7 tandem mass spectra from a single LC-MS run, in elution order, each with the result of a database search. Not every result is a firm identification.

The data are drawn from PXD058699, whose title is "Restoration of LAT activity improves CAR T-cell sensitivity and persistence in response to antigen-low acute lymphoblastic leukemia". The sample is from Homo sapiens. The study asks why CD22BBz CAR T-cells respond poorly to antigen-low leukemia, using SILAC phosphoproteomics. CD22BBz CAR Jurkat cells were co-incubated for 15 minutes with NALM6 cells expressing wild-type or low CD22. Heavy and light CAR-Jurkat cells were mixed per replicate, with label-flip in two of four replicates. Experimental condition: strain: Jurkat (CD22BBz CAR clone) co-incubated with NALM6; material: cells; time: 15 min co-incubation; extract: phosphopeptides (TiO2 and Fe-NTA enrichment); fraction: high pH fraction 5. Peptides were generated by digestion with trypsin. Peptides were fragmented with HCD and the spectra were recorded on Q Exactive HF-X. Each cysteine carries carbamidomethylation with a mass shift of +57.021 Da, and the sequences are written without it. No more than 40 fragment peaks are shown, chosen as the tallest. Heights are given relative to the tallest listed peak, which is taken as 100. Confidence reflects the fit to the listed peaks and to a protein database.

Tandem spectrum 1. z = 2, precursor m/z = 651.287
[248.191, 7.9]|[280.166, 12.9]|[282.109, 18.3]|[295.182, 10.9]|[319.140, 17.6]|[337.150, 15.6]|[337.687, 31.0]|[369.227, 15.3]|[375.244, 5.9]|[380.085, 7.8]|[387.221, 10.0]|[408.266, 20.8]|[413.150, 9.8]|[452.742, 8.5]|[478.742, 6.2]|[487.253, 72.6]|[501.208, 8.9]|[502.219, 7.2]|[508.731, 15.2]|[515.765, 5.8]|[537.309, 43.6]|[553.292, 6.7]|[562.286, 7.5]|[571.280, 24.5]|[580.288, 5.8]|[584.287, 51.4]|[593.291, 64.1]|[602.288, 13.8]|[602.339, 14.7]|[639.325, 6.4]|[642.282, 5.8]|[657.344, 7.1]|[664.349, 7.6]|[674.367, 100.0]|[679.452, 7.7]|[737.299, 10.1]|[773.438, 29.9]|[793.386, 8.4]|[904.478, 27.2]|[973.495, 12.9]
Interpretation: ETS[Phospho]MVHELNR[Label:13C(6)]
Match probability: 0.98
Fragment annotation:
295.18	y2
408.27	y3
537.31	y4
674.37	y5
337.69	y5^2+
773.44	y6
387.22	y6^2+
904.48	y7
452.74	y7^2+
657.34	y5-NH3
973.50	y8-H3PO4
487.25	y8-H3PO4^2+
380.09	b3-H2O
642.28	prec-H2O^2+

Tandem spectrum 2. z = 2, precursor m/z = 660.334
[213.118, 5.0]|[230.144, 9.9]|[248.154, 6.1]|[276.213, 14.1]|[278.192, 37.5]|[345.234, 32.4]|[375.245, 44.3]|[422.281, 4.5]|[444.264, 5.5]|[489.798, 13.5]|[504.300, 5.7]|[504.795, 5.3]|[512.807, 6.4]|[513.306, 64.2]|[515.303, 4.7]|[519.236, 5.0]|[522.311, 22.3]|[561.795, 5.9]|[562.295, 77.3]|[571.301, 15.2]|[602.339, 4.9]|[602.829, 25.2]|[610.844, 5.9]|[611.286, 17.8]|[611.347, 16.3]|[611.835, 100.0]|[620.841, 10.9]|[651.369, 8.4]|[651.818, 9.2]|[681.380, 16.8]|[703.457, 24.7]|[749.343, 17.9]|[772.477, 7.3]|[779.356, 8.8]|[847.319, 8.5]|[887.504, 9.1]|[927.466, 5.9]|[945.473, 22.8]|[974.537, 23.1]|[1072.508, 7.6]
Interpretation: DK[Label:2H(4)]SDS[Phospho]PAIQLR[Label:13C(6)]
Match probability: 0.95
Fragment annotation:
422.28	y3
703.46	y6
1072.51	y9
602.83	y10^2+
248.15	b2
276.21	y2-H2O
772.48	y7-H3PO4
887.50	y8-H3PO4
974.54	y9-H3PO4
230.14	b2-H2O
519.24	b5-H3PO4
611.35	prec-H3PO4^2+
651.82	prec-NH3^2+

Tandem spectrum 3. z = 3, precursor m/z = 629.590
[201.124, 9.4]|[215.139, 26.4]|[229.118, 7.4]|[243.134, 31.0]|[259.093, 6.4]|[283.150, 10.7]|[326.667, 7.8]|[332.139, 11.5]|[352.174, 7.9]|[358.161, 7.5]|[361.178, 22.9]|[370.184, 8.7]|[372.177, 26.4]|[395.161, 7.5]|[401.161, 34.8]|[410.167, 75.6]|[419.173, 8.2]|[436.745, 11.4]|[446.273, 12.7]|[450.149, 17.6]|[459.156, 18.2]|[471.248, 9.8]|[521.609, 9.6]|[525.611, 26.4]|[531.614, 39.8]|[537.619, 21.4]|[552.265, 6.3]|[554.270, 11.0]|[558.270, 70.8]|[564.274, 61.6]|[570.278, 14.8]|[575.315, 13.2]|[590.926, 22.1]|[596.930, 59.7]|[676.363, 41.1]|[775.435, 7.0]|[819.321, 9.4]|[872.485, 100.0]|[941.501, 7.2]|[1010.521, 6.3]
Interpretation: GGRS[Phospho]RS[Phospho]SS[Phospho]PVTELASR
Match probability: 0.40
Close rivals: GGRS[Phospho]RSS[Phospho]S[Phospho]PVTELASR, 0.20; GGRSRS[Phospho]S[Phospho]S[Phospho]PVTELASR, 0.20; GGRS[Phospho]RS[Phospho]S[Phospho]SPVTELASR, 0.10
Fragment annotation for the first candidate:
446.27	y4
575.32	y5
676.36	y6
775.44	y7
872.49	y8
436.75	y8^2+
941.50	y9-H3PO4
332.14	b6-H3PO4^2+
459.16	b8-H3PO4^2+
596.93	prec-H3PO4^3+

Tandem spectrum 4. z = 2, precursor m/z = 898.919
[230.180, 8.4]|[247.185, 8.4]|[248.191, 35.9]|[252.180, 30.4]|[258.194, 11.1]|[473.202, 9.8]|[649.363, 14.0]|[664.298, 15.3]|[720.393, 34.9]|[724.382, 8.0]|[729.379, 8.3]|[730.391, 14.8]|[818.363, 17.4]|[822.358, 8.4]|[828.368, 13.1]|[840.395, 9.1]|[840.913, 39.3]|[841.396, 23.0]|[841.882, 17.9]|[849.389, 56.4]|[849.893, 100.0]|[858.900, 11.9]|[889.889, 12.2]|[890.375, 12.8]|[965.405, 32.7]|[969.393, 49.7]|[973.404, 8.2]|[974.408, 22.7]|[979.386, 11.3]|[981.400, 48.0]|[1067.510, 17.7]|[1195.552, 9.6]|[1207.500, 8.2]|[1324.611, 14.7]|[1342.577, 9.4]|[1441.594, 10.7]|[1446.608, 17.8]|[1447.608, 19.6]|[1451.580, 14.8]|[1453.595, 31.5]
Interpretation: ELK[Label:2H(4)]EQYS[Phospho]DAPEEIR[Label:13C(6)]
Match probability: 0.90
Fragment annotation:
649.36	y5
720.39	y6
1067.51	y9-H3PO4
1195.55	y10-H3PO4
1324.61	y11-H3PO4
473.20	b7-NH3^2+

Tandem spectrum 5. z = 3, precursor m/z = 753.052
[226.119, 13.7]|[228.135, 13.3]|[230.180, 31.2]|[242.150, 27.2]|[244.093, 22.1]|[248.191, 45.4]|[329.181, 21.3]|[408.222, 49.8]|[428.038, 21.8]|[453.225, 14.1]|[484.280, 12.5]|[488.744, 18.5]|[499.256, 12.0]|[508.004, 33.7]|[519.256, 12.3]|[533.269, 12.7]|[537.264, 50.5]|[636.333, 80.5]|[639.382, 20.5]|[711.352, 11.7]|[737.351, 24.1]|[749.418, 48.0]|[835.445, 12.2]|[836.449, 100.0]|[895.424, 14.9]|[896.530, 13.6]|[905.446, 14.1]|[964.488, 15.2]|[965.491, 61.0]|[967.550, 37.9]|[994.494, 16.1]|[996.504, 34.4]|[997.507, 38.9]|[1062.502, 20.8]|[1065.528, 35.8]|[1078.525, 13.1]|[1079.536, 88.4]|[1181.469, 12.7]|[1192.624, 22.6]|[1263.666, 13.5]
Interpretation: VAASPK[Label:2H(4)]S[Phospho]PTAALNESLVECPK[Label:2H(4)]
Match probability: 0.75
Close rivals: VAAS[Phospho]PK[Label:2H(4)]SPTAALNESLVECPK[Label:2H(4)], 0.20
Fragment annotation for the first candidate:
248.19	y2
408.22	y3
537.26	y4
636.33	y5
749.42	y6
836.45	y7
965.49	y8
1079.54	y9
1192.62	y10
1263.67	y11
242.15	b3
329.18	b4
994.49	b10
1065.53	b11
533.27	b11^2+
711.35	b14^2+
230.18	y2-H2O
519.26	y4-H2O
1062.50	y9-NH3
905.45	b9-H2O
453.23	b9-H2O^2+
488.74	b10-H2O^2+
967.55	b11-H3PO4
484.28	b11-H3PO4^2+
228.14	LN internal
244.09	NE internal

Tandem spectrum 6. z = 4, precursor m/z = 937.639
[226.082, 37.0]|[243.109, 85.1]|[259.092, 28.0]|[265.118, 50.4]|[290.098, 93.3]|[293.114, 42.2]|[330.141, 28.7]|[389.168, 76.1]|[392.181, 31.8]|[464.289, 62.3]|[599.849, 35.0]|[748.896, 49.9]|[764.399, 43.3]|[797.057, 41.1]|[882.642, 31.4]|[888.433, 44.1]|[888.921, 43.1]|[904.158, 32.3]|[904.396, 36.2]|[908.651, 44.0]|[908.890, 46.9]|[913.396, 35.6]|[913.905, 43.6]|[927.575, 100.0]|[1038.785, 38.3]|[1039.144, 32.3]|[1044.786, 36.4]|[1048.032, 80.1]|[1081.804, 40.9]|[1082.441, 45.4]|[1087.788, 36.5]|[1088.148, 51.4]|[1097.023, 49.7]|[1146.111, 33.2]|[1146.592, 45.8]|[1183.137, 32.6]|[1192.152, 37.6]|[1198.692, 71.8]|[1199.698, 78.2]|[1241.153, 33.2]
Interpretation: EYVLLHESSDTSEIDR[Label:13C(6)]K[Label:2H(4)]DDEDEEEEEEVS[Phospho]DS
Match probability: 0.30
Close rivals: EYVLLHESSDTSEIDR[Label:13C(6)]K[Label:2H(4)]DDEDEEEEEEVSDS[Phospho], 0.10; EYVLLHES[Phospho]SDTSEIDR[Label:13C(6)]K[Label:2H(4)]DDEDEEEEEEVSDS, 0.05; EYVLLHESS[Phospho]DTSEIDR[Label:13C(6)]K[Label:2H(4)]DDEDEEEEEEVSDS, 0.05
Fragment annotation for the first candidate:
293.11	b2
392.18	b3
1044.79	b26^3+
1087.79	b27^3+
290.10	y3-H3PO4
389.17	y4-H3PO4
265.12	a2

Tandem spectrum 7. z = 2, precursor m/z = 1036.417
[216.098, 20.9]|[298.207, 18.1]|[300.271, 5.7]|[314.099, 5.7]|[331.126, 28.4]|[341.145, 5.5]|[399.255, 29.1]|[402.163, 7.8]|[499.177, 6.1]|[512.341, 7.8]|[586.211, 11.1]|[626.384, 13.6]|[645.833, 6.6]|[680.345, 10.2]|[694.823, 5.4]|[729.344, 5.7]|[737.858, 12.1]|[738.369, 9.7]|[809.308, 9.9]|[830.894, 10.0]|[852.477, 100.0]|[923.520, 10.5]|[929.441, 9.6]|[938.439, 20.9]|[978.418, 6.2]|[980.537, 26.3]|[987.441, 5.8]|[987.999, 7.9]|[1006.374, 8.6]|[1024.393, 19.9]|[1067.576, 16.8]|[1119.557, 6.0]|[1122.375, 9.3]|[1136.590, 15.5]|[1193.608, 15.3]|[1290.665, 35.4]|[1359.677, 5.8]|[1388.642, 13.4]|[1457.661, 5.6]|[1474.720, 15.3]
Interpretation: SQDADS[Phospho]PGS[Phospho]SGAPENLTFK[Label:2H(4)]
Match probability: 0.90
Close rivals: SQDADS[Phospho]PGSS[Phospho]GAPENLTFK[Label:2H(4)], 0.10
Fragment annotation for the first candidate:
298.21	y2
399.26	y3
512.34	y4
626.38	y5
852.48	y7
923.52	y8
980.54	y9
1067.58	y10
1388.64	y13
694.82	y13^2+
216.10	b2
331.13	b3
402.16	b4
1136.59	y11-H3PO4
1193.61	y12-H3PO4
1290.67	y13-H3PO4
645.83	y13-H3PO4^2+
1457.66	y14-H3PO4
314.10	b3-NH3
499.18	b5-H2O
586.21	b6-H3PO4
1122.38	b12-H3PO4
341.15	PEN internal